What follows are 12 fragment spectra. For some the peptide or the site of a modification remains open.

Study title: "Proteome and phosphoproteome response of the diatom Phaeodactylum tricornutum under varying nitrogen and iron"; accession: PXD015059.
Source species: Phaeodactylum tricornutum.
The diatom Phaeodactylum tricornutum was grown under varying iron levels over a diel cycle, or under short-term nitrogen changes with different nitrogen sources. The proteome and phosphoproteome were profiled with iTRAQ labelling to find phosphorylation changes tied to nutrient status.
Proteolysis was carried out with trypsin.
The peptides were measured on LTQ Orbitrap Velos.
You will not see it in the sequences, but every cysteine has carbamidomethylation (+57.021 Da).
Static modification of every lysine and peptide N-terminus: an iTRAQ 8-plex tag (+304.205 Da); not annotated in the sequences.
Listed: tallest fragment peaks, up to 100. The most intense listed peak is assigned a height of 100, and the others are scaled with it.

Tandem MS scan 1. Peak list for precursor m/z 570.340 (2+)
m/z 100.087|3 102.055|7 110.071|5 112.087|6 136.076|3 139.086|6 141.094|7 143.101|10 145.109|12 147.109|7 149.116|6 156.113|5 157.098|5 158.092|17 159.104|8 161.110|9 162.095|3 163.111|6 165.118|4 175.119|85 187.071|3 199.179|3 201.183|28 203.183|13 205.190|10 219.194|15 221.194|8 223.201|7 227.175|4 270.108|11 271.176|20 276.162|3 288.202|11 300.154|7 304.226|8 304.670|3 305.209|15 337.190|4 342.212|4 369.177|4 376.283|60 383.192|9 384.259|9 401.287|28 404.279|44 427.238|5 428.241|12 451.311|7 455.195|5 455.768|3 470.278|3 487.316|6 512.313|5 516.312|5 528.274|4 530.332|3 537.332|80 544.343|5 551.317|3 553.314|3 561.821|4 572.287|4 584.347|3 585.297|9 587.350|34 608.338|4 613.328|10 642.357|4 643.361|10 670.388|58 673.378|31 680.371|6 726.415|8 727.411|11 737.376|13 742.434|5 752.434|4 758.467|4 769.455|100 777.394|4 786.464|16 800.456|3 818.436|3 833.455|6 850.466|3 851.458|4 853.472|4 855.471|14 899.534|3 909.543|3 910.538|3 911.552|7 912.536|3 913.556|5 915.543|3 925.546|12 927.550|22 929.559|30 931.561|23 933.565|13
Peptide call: VM[+15.9949]GELLR at M+2
Match probability: 0.99
Modifications: oxidation on M2
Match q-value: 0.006
Precursor neutral mass: 1138.665 Da (M+2 peak)
Assigned peaks: 102.055 imm. E, 112.087 imm. R-NH3, 158.092 y1-NH3, 175.119 y1, 271.176 y2-NH3, 288.202 y2, 300.154 int GEL, 376.283 a1, 384.259 y3-NH3, 401.287 y3, 404.279 b1, 487.316 b2-CH4SO, 512.313 y4-H2O, 530.332 y4, 537.332 precursor-CH4SO^2, 544.343 b3-CH4SO, 551.317 b2, 587.350 y5, 608.338 b3, 670.388 y6-CH4SO, 673.378 b4-CH4SO, 737.376 b4, 786.464 b5-CH4SO, 850.466 b5

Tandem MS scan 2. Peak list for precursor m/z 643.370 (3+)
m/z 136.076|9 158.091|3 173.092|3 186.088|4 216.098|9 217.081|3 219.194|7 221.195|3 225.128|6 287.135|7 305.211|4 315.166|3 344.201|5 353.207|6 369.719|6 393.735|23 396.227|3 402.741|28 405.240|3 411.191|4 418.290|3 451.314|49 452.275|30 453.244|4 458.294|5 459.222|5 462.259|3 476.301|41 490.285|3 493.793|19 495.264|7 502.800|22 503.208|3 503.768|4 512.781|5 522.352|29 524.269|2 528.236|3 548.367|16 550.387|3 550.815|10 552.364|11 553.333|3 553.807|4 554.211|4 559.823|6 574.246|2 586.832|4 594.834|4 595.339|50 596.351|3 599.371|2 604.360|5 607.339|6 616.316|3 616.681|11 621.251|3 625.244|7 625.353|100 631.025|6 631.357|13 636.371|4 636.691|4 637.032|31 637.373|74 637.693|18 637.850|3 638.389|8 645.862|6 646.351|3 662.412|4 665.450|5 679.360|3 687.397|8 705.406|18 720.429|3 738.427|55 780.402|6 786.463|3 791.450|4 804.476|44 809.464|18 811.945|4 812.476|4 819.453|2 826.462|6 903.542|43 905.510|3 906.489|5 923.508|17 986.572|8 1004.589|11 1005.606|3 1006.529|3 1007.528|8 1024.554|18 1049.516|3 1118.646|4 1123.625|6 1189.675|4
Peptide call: GLETVVTNATDAK at M+1
Match probability: 0.99
Modifications: only the fixed ones
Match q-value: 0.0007
Precursor neutral mass: 1927.088 Da (M+1 peak)
Assigned peaks: 158.091 int NA-CO, 173.092 int AT, 186.088 int NA, 216.098 int TN, 217.081 int TD, 287.135 int TNA, 305.211 tag ion, 315.166 int VTN, 369.719 y4^2, 396.227 y5-H2O^2, 405.240 y5^2, 451.314 y1, 462.259 y6^2, 512.781 y7^2, 522.352 y2, 553.807 y8-NH3^2, 604.360 b3, 637.032 precursor-H2O^3, 637.373 y3, 687.397 b4-H2O, 705.406 b4, 738.427 y4, 786.463 b5-H2O, 791.450 y5-H2O, 804.476 b5, 809.464 y5, 903.542 b6, 906.489 y6-NH3, 923.508 y6, 986.572 b7-H2O, 1004.589 b7, 1007.528 y7-NH3, 1024.554 y7, 1118.646 b8, 1123.625 y8, 1189.675 b9

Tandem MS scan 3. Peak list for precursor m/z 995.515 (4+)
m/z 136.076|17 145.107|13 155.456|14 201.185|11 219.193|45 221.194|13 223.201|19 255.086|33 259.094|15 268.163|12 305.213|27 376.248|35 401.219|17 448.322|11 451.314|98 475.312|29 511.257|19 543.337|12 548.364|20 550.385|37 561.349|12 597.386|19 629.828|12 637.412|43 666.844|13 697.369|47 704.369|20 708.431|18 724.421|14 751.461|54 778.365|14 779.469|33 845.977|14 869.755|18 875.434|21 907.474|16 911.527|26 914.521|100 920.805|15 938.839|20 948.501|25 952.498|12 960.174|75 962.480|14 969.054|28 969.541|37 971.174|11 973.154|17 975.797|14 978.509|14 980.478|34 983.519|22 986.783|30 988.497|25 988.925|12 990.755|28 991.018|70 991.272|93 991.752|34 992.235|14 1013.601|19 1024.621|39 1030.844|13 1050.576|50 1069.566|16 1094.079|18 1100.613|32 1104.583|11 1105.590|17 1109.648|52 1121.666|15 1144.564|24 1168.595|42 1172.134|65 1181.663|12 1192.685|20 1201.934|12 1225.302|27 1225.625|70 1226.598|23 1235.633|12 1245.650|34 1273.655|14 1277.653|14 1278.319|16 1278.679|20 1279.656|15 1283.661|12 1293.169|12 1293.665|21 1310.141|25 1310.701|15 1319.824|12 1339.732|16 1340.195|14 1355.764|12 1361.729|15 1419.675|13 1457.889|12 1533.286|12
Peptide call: VANDPFVGTLTFTRIYSGVM[+15.9949]ETGTSVYNSVK at M+1
Match probability: 0.98
Modifications: oxidation on M20
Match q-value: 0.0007
Precursor neutral mass: 3978.031 Da (M+1 peak)
Assigned peaks: 136.076 imm. Y, 305.213 tag ion, 401.219 int PFVG, 451.314 y1, 475.312 b2, 550.385 y2, 637.412 y3, 751.461 y4, 914.521 y5, 948.501 b6, 969.054 b15^2, 990.755 precursor-H2O^4, 991.018 precursor-NH3^4, 991.272 precursor-NH3^4 isotope, 1013.601 y6, 1050.576 b16^2, 1094.079 b17^2, 1100.613 y7, 1104.583 b8, 1105.590 b8 isotope, 1168.595 y29^3, 1172.134 b19^2, 1245.650 b20^2

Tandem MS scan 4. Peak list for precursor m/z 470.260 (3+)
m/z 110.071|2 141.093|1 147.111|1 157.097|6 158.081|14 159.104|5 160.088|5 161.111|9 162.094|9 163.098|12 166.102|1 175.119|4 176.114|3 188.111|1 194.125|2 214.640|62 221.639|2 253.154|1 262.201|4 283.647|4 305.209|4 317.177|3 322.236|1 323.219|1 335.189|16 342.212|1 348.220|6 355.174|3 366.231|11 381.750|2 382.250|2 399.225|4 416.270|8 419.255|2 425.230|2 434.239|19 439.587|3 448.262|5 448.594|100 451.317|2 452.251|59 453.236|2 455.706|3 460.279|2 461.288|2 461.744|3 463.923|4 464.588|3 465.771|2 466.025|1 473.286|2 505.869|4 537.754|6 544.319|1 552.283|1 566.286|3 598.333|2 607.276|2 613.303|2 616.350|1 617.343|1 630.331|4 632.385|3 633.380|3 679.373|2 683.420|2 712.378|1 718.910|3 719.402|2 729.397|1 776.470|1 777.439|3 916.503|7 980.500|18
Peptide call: NM[+15.9949]LVSDPRR at M+1
Match probability: 0.98
Modifications: oxidation on M2
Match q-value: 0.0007
Precursor neutral mass: 1407.758 Da (M+1 peak)
Assigned peaks: 175.119 y1, 214.640 y3^2, 419.255 b1, 448.594 precursor-CH4SO^3, 463.923 precursor-H2O^3, 566.286 b2, 613.303 y5-NH3, 630.331 y5, 679.373 b3, 712.378 y6-NH3, 729.397 y6, 916.503 b6-CH4SO, 980.500 b6

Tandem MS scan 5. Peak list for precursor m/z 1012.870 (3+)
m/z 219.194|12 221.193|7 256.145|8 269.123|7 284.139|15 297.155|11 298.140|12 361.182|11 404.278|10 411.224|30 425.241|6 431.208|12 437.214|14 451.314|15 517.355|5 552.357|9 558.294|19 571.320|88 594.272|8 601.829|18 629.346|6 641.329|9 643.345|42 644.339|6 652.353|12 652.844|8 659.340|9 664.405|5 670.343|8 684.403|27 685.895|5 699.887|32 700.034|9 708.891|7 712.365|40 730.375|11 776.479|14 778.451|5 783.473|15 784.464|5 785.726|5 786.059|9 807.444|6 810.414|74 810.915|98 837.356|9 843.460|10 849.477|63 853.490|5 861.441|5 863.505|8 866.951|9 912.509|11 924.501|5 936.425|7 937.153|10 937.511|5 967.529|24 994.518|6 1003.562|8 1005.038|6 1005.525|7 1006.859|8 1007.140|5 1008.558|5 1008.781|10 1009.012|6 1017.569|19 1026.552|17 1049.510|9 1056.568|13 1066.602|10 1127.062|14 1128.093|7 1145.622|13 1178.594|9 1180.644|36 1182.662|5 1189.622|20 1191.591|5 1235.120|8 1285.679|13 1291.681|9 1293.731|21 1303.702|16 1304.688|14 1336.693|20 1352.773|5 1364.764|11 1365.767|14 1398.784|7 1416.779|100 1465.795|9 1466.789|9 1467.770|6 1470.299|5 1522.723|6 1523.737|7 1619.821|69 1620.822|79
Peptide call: VLM[+15.9949]NAPAQGTLPWFYNEVLPLGER at M+1
Match probability: 0.99
Modifications: oxidation on M3
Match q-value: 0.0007
Precursor neutral mass: 3035.588 Da (M+1 peak)
Assigned peaks: 297.155 int PAQ, 361.182 y3, 404.278 b1, 431.208 int PWF, 517.355 b2, 571.320 y5, 594.272 int PWFY, 664.405 b3, 684.403 y6, 778.451 b4, 783.473 y7, 810.414 y13^2, 810.915 y13^2 isotope, 837.356 int PWFYNE, 849.477 b5, 866.951 y14^2, 912.509 y8, 1006.859 precursor-NH3^3, 1008.558 y9-H2O, 1017.569 b7, 1026.552 y9, 1145.622 b8, 1189.622 y10, 1285.679 b10-H2O, 1303.702 b10, 1336.693 y11, 1398.784 b11-H2O, 1416.779 b11, 1619.821 y13, 1620.822 y13 isotope

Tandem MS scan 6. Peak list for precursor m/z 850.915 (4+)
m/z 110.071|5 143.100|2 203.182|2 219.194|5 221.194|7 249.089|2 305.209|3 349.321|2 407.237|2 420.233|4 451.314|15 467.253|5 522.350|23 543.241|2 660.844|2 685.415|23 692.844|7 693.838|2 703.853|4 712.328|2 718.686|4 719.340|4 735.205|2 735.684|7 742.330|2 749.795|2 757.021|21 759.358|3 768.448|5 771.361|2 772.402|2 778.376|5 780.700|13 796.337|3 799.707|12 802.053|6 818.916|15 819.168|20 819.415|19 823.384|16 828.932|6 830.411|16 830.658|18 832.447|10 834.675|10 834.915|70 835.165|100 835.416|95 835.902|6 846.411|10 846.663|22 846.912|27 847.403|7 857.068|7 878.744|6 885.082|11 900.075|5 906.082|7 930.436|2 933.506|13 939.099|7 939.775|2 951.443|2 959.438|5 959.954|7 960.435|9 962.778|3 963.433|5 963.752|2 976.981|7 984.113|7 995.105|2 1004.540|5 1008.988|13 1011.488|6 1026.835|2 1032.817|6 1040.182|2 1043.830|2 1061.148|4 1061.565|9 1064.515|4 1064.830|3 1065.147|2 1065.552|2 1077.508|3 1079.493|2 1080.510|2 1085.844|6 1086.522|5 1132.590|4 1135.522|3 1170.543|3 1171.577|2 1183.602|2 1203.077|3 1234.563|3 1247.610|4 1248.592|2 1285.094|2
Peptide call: DNM[+31.9898]DASLATMRDFLVHDAGATM[+15.9949]YAK
Match probability: 0.60
Could also be: DNMDASLATM[+31.9898]RDFLVHDAGATM[+15.9949]YAK (confidence 0.25)
The doubt is over which residue is modified.
Precursor neutral mass: 3399.631 Da
Assigned peaks for the first candidate: 110.071 imm. H, 305.209 tag ion, 420.233 b1, 451.314 y1, 467.253 y5^2, 522.350 y2, 660.844 y10-CH4SO^2, 685.415 y3, 692.844 y10^2, 718.686 b16^3, 757.021 b17^3, 768.448 y4-CH4SO, 780.700 b18^3, 799.707 b19^3, 823.384 b20^3, 832.447 y4, 834.915 precursor-CH4SO^4, 835.165 precursor-CH4SO^4 isotope, 835.416 precursor-CH4SO^4 2nd isotope, 846.411 precursor-H2O^4, 846.663 precursor-NH3^4, 846.912 precursor-NH3^4 isotope, 857.068 b21^3, 906.082 b22^3, 933.506 y5, 959.438 b14^2, 960.435 b23^3, 984.113 b24^3, 1004.540 y6, 1008.988 b15^2, 1061.565 y7, 1064.515 y16-H2O^2, 1077.508 b16^2, 1132.590 y8, 1170.543 b18^2, 1234.563 b20^2, 1247.610 y9, 1285.094 b21^2

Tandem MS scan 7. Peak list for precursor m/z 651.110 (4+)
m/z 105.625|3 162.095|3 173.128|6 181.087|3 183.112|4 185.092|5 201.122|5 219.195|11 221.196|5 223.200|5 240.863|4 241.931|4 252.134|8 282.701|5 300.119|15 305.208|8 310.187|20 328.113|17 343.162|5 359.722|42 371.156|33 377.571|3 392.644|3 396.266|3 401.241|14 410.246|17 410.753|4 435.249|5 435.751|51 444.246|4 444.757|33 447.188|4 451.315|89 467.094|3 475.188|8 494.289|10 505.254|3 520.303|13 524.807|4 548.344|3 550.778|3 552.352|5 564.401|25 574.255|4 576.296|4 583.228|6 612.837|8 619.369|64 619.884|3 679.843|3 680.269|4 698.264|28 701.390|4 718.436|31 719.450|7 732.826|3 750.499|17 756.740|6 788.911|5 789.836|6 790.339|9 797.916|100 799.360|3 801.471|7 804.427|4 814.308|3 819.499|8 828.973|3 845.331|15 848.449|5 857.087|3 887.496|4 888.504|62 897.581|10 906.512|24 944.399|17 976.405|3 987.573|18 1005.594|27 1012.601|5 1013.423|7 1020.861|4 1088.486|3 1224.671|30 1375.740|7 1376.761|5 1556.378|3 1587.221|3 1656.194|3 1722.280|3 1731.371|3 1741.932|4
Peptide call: GTGVVTSVPSDAPDDFVSLK at M+2
Match probability: 0.99
Modifications: only the fixed ones
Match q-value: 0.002
Precursor neutral mass: 2600.411 Da (M+2 peak)
Assigned peaks: 173.128 int VT-CO, 183.112 int VT-H2O, 185.092 int PS, 201.122 int VT, 282.701 y2^2, 300.119 int PSD, 328.113 int PDD, 371.156 int PSDA, 451.315 y1, 520.303 b3, 564.401 y2, 612.837 y8^2, 619.369 b4, 718.436 b5, 750.499 y4, 788.911 y12-H2O^2, 797.916 y12^2, 801.471 b6-H2O, 819.499 b6, 888.504 b7-H2O, 897.581 y5, 906.512 b7, 987.573 b8-H2O, 1005.594 b8, 1012.601 y6, 1224.671 y8, 1375.740 b12

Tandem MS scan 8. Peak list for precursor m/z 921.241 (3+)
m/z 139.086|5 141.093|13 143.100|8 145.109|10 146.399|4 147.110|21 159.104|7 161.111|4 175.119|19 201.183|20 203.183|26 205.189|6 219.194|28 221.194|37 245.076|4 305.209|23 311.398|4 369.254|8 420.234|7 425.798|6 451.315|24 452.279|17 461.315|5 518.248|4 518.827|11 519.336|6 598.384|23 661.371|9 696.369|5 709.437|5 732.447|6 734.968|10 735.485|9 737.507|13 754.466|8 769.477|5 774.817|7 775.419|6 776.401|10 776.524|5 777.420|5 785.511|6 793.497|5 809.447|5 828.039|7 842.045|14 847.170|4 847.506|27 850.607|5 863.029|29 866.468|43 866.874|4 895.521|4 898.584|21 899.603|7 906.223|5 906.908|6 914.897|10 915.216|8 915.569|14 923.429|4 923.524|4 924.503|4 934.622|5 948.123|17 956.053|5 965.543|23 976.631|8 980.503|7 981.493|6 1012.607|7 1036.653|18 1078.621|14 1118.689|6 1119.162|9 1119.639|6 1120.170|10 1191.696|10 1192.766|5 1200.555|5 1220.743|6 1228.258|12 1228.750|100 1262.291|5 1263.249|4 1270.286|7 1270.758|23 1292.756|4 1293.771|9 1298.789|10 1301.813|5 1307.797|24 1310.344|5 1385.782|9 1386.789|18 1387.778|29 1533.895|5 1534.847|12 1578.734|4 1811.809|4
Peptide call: KIADKTLLVGLSSTVFR at M+1
Match probability: 0.99
Modifications: only the fixed ones
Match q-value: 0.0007
Precursor neutral mass: 2760.701 Da (M+1 peak)
Assigned peaks: 175.119 y1, 305.209 tag ion, 369.254 b1^2, 425.798 b2^2, 461.315 b3^2, 518.827 b4^2, 696.369 y6, 732.447 int IADK, 734.968 b5^2, 737.507 b1, 785.511 b6^2, 809.447 y7, 842.045 b7^2, 850.607 b2, 863.029 y13^2, 866.468 y8, 898.584 b8^2, 914.897 precursor-H2O^3, 915.216 precursor-NH3^3, 948.123 b9^2, 956.053 y15^2, 965.543 y9, 976.631 b10^2, 1012.607 y16^2, 1036.653 b4, 1078.621 y10, 1191.696 y11, 1292.756 y12, 1293.771 b16^2

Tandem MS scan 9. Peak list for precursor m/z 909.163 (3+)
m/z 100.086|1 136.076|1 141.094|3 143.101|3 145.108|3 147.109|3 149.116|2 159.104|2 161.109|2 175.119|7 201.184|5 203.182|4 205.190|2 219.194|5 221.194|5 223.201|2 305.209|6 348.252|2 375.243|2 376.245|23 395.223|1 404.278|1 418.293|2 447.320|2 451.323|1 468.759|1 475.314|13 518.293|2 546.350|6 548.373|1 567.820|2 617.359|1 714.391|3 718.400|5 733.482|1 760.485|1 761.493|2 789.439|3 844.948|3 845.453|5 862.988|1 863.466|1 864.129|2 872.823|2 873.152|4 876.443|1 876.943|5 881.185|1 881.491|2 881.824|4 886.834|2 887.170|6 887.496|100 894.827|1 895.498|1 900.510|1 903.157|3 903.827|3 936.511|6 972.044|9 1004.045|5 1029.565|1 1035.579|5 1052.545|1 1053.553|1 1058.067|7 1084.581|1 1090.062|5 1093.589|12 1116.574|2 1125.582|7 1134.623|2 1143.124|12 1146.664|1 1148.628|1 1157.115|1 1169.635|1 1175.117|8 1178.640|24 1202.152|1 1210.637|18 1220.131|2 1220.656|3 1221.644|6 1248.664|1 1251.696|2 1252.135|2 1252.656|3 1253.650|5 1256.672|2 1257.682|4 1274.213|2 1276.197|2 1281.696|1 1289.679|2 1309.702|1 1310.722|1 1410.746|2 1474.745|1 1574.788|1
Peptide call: AVAGDAFVVVTGTVAQRGATNLM[+15.9949]R at M+1
Match probability: 0.90
Modifications: oxidation on M23
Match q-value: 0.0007
Precursor neutral mass: 2724.467 Da (M+1 peak)
Assigned peaks: 175.119 y1, 305.209 tag ion, 348.252 a1, 376.245 b1, 447.320 a2, 475.314 b2, 546.350 b3, 714.391 y7-CH4SO, 718.400 b5, 789.439 b6, 845.453 y16^2, 887.496 precursor-CH4SO^3, 903.157 precursor-NH3^3, 936.511 b7, 972.044 y19-CH4SO^2, 1004.045 y19^2, 1029.565 b19-NH3^2, 1035.579 b8, 1052.545 y20-H2O^2, 1058.067 y21-CH4SO^2, 1090.062 y21^2, 1093.589 y22-CH4SO^2, 1116.574 y10-NH3, 1125.582 y22^2, 1143.124 y23-CH4SO^2, 1175.117 y23^2, 1202.152 b22^2, 1474.745 y14-NH3

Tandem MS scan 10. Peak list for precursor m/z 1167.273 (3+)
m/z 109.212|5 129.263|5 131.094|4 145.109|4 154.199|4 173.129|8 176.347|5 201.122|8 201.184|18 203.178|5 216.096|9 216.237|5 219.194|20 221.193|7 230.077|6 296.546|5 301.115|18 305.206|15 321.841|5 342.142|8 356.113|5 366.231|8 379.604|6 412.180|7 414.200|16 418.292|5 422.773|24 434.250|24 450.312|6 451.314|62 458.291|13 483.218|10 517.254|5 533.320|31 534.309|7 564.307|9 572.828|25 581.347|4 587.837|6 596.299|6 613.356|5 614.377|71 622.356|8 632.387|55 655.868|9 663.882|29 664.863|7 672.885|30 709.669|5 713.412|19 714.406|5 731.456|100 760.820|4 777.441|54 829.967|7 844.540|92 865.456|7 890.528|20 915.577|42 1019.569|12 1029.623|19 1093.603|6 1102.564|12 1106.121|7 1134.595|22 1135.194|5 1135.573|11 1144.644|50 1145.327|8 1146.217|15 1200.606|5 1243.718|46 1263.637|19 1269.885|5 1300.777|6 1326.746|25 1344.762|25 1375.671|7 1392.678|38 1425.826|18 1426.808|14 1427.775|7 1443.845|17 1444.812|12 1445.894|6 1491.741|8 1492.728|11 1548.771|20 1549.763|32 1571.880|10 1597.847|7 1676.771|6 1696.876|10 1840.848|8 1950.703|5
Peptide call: EVVVIANDVTVQSGSFGVEEDELYYK at M+2
Match probability: 0.98
Modifications: only the fixed ones
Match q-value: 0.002
Precursor neutral mass: 3498.797 Da (M+2 peak)
Assigned peaks: 173.129 int VT-CO, 201.122 int VT, 216.096 int QS, 230.077 int ND, 301.115 int AND, 434.250 b1, 451.314 y1, 533.320 b2, 614.377 y2, 632.387 b3, 731.456 b4, 777.441 y3, 844.540 b5, 890.528 y4, 915.577 b6, 1019.569 y5, 1029.623 b7, 1134.595 y6, 1144.644 b8, 1243.718 b9, 1263.637 y7, 1326.746 b10-H2O, 1344.762 b10, 1375.671 y8-NH3, 1392.678 y8, 1425.826 b11-H2O, 1426.808 b11-NH3, 1443.845 b11, 1491.741 y9, 1548.771 y10, 1549.763 y10 isotope, 1571.880 b12

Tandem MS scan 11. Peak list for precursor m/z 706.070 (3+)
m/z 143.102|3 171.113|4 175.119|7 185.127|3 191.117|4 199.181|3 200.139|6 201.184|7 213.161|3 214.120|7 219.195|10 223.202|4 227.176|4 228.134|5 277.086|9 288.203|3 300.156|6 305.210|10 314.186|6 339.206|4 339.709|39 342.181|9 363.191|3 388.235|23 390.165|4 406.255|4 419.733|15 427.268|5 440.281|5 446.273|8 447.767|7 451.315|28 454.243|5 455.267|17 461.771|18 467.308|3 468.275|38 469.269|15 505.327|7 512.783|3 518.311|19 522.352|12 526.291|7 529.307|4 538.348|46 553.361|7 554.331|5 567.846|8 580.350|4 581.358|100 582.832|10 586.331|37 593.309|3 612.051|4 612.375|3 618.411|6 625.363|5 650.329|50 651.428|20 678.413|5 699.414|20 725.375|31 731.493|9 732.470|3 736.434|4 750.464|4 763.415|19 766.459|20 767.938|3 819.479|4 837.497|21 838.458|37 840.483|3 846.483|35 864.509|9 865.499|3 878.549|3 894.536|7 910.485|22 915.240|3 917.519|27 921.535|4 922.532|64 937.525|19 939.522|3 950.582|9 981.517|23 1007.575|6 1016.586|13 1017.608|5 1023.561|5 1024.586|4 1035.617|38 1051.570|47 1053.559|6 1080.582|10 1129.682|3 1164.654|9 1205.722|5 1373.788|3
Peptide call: YIPPFLVAFLGM[+15.9949]SALR at M+1
Match probability: 0.99
Modifications: oxidation on M12
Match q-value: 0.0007
Precursor neutral mass: 2115.188 Da (M+1 peak)
Assigned peaks: 175.119 y1, 288.203 y2, 305.210 tag ion, 342.181 int PPF, 440.281 a1, 446.273 y4, 455.267 int IPPF, 468.275 b1, 529.307 y5-CH4SO, 553.361 a2, 554.331 int PPFLV, 581.358 b2, 586.331 y6-CH4SO, 593.309 y5, 650.329 y6, 678.413 b3, 699.414 y7-CH4SO, 763.415 y7, 846.483 y8-CH4SO, 894.536 a5, 910.485 y8, 917.519 y9-CH4SO, 922.532 b5, 981.517 y9, 1016.586 y10-CH4SO, 1017.608 b6-H2O, 1035.617 b6, 1080.582 y10, 1205.722 b8, 1373.788 y13-CH4SO

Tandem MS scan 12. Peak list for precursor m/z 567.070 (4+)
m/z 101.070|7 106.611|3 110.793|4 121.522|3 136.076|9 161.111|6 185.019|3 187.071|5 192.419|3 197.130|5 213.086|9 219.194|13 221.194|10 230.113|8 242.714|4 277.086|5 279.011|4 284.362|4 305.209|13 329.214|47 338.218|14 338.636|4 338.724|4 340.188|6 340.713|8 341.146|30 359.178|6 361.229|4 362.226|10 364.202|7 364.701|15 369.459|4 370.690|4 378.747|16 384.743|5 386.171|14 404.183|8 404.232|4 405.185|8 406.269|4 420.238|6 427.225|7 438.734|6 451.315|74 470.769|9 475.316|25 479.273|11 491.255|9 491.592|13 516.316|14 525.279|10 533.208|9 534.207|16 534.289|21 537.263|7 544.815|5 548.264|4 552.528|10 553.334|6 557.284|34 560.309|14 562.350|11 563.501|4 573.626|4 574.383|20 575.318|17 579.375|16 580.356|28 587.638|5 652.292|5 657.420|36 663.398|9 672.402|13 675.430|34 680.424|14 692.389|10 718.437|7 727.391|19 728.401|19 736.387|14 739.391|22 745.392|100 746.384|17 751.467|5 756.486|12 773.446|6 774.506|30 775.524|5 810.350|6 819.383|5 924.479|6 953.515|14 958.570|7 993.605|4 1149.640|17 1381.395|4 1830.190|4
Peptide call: GIVTVPDQPVDSATQK at M+2
Match probability: 0.90
Could also be: GIVTVPDQ[+0.9840]PVDSATQK at M+1 (confidence 0.10)
Deamidation and a 13C precursor both add about 1 Da.
Modifications: only the fixed ones
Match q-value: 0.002
Precursor neutral mass: 2264.251 Da (M+2 peak)
Assigned peaks for the first candidate: 101.070 imm. Q, 305.209 tag ion, 340.713 y3^2, 341.146 int PDQ, 451.315 y1, 475.316 b2, 537.263 int PDQPV, 562.350 y2-NH3, 574.383 b3, 575.318 y8^2, 579.375 y2, 652.292 int PDQPVD, 657.420 b4-H2O, 663.398 y3-NH3, 675.430 b4, 680.424 y3, 736.387 y11-H2O^2, 745.392 y11^2, 751.467 y4, 756.486 b5-H2O, 774.506 b5, 953.515 y6, 1149.640 y8